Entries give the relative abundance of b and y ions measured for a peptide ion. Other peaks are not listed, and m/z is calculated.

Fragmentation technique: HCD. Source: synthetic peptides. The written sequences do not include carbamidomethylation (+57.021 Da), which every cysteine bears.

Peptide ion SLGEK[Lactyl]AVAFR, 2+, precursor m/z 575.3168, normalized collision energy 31
<pre>
• [175.119:50] [y1]
• [201.123:100] [b2]
• [258.145:19] [b3]
• [322.187:8] [y2]
• [382.227:16] [y6++]
• [387.187:30] [b4]
• [393.224:30] [y3]
• [475.259:2] [y8++]
• [492.293:23] [y4]
• [531.801:10] [y9++]
• [587.304:1] [b5]
• [658.341:7] [b6]
• [763.446:27] [y6]
• [892.489:7] [y7]
• [949.510:76] [y8]
</pre>

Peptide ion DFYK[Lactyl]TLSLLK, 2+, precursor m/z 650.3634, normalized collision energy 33
<pre>
• [147.113:69] [y1]
• [260.197:21] [y2]
• [263.103:57] [b2]
• [364.169:25] [b5++]
• [373.281:19] [y3]
• [460.313:34] [y4]
• [519.316:13] [y8++]
• [573.397:23] [y5]
• [674.445:100] [y6]
• [874.561:83] [y7]
• [1037.624:76] [y8]
</pre>

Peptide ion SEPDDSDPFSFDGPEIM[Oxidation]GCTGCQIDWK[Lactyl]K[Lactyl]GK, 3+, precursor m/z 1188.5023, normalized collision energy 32
<pre>
• [147.113:33] [y1]
• [204.134:99] [y2]
• [217.082:8] [b2]
• [404.250:100] [y3]
• [604.366:75] [y4]
• [631.221:6] [b6]
• [682.337:25] [y10++]
• [746.247:20] [b7]
• [790.446:46] [y5]
• [843.300:17] [b8]
• [905.473:74] [y6]
• [990.369:11] [b9]
• [1018.557:48] [y7]
• [1077.401:7] [b10]
• [1146.615:37] [y8]
• [1170.519:32] [y19++]
• [1224.469:34] [b11]
• [1339.496:9] [b12]
• [1363.667:75] [y10]
• [1464.715:11] [y11]
• [1681.767:12] [y13]
• [1735.697:26] [b16]
</pre>

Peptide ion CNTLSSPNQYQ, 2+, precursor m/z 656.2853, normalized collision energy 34
<pre>
• [147.076:100] [y1]
• [275.081:43] [b2]
• [310.140:67] [y2]
• [376.129:54] [b3]
• [438.198:5] [y3]
• [489.213:13] [b4]
• [552.241:3] [y4]
• [576.245:7] [b5]
• [649.294:24] [y5]
• [663.277:12] [b6]
• [736.326:8] [y6]
• [874.372:4] [b8]
• [1002.431:4] [b9]
• [1165.494:2] [b10]
</pre>

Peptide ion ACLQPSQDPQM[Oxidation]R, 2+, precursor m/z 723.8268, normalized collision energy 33
<pre>
• [175.119:9] [y1]
• [487.722:14] [y8++]
• [547.266:47] [y4]
• [662.293:5] [y5]
• [790.351:3] [y6]
• [877.383:8] [y7]
• [974.436:100] [y8]
• [1102.495:8] [y9]
• [1215.579:5] [y10]
</pre>

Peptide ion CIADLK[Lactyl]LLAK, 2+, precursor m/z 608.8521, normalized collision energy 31
<pre>
• [147.113:27] [y1]
• [218.150:21] [y2]
• [274.122:4] [b2]
• [331.234:19] [y3]
• [444.318:17] [y4]
• [460.186:5] [b4]
• [644.434:20] [y5]
• [757.518:15] [y6]
• [872.545:33] [y7]
• [886.470:3] [b7]
• [943.582:100] [y8]
• [999.554:1] [b8]
• [1056.666:5] [y9]
</pre>

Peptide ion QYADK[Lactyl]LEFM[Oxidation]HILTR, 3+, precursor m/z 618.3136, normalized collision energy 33
<pre>
• [175.119:60] [y1]
• [276.167:28] [y2]
• [292.129:15] [b2]
• [320.200:43] [y5++]
• [363.166:10] [b3]
• [389.251:93] [y3]
• [393.718:13] [y6++]
• [467.252:31] [y7++]
• [478.193:6] [b4]
• [502.335:75] [y4]
• [531.774:23] [y8++]
• [588.316:48] [y9++]
• [639.394:100] [y5]
• [688.374:23] [y10++]
• [745.887:19] [y11++]
• [781.406:28] [y12++]
• [786.429:25] [y6]
• [933.497:38] [y7]
• [1062.540:33] [y8]
• [1175.624:22] [y9]
</pre>

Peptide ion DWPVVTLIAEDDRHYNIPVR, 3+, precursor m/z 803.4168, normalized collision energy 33
<pre>
• [175.119:37] [y1]
• [186.124:2] [y3++]
• [302.114:26] [b2]
• [371.240:5] [y3]
• [399.166:9] [b3]
• [484.324:2] [y4]
• [498.235:11] [b4]
• [527.799:20] [y8++]
• [585.312:27] [y9++]
• [642.826:5] [y10++]
• [698.351:2] [b6]
• [707.347:4] [y11++]
• [742.866:25] [y12++]
• [761.430:4] [y6]
• [799.408:42] [y13++]
• [855.950:23] [y14++]
• [898.489:8] [y7]
• [906.474:72] [y15++]
• [956.008:91] [y16++]
• [1005.542:30] [y17++]
• [1054.068:100] [y18++]
</pre>

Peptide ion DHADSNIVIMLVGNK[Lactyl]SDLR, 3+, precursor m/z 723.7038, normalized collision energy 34
<pre>
• [175.119:13] [y1]
• [253.093:8] [b2]
• [288.203:39] [y2]
• [324.130:4] [b3]
• [345.693:1] [y5++]
• [377.162:9] [b7++]
• [403.230:5] [y3]
• [426.696:30] [b8++]
• [431.225:1] [y7++]
• [439.157:5] [b4]
• [480.759:3] [y8++]
• [483.238:17] [b9++]
• [490.262:10] [y4]
• [526.189:2] [b5]
• [537.301:1] [y9++]
• [548.758:3] [b10++]
• [640.232:26] [b6]
• [690.378:7] [y5]
• [753.316:64] [b7]
• [804.421:17] [y6]
• [852.385:75] [b8]
• [861.442:100] [y7]
• [960.511:53] [y8]
• [965.469:45] [b9]
• [1073.595:25] [y9]
• [1096.509:21] [b10]
• [1204.635:19] [y10]
• [1209.593:4] [b11]
• [1317.719:12] [y11]
• [1479.726:1] [b14]
</pre>

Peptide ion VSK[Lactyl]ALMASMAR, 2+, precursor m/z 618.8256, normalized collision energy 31
<pre>
• [175.119:30] [y1]
• [187.108:11] [b2]
• [246.156:29] [y2]
• [286.176:2] [b5++]
• [377.197:6] [y3]
• [387.224:24] [b3]
• [390.199:1] [y7++]
• [458.261:14] [b4]
• [464.229:20] [y4]
• [525.775:9] [y9++]
• [535.266:48] [y5]
• [569.291:7] [y10++]
• [571.345:4] [b5]
• [666.306:63] [y6]
• [702.385:2] [b6]
• [773.423:2] [b7]
• [779.390:70] [y7]
• [850.427:100] [y8]
• [860.455:1] [b8]
• [991.495:1] [b9]
• [1050.543:20] [y9]
• [1137.575:10] [y10]
</pre>

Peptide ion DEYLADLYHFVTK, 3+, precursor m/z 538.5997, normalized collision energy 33
<pre>
• [147.113:55] [y1]
• [245.077:100] [b2]
• [248.160:32] [y2]
• [316.182:7] [y5++]
• [347.229:14] [y3]
• [397.713:9] [y6++]
• [408.140:15] [b3]
• [454.255:15] [y7++]
• [494.297:34] [y4]
• [511.769:15] [y8++]
• [547.287:52] [y9++]
• [603.830:26] [y10++]
• [631.356:53] [y5]
• [685.361:8] [y11++]
• [794.420:55] [y6]
• [907.504:28] [y7]
• [1022.531:42] [y8]
• [1093.568:70] [y9]
• [1206.652:6] [y10]
</pre>

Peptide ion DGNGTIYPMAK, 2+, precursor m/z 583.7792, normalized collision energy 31
<pre>
• [147.113:60] [y1]
• [173.056:22] [b2]
• [218.150:24] [y2]
• [287.099:12] [b3]
• [344.120:3] [b4]
• [349.190:16] [y3]
• [445.168:4] [b5]
• [446.243:100] [y4]
• [558.252:8] [b6]
• [609.307:79] [y5]
• [722.391:19] [y6]
• [823.438:11] [y7]
• [880.460:18] [y8]
• [1020.445:1] [b10]
• [1051.524:3] [y10]
</pre>